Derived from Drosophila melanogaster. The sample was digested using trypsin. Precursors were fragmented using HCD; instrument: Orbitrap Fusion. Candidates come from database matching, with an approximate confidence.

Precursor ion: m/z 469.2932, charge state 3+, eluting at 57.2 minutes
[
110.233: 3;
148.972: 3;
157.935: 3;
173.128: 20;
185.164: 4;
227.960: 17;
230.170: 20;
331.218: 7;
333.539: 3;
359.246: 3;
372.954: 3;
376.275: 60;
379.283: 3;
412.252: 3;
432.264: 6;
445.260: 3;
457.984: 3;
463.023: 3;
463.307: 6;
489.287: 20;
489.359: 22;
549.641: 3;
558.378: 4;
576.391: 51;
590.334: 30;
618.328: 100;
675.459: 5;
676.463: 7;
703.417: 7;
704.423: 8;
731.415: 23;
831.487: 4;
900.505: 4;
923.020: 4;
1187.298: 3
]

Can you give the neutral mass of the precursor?
Neutral mass: 1404.858 Da; formula: (m/z − 1.00728) × 3.

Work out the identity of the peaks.
230.170 [whole tag]; 331.218 [b1]; 359.246 [y1-17]; 376.275 [y1]; 432.264 [b2]; 489.287 [b3]; 489.359 [y2]; 558.378 [y3-18]; 576.391 [y3]; 590.334 [a4]; 618.328 [b4]; 675.459 [y4]; 703.417 [a5]; 731.415 [b5]

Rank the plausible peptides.
[TMT6plex]-TTGEIVSIK[TMT6plex], secure

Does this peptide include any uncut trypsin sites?
Zero missed sites.

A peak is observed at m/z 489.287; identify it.
m/z 489.287, ion b3, the first 3 residues (TTG), charge 1+.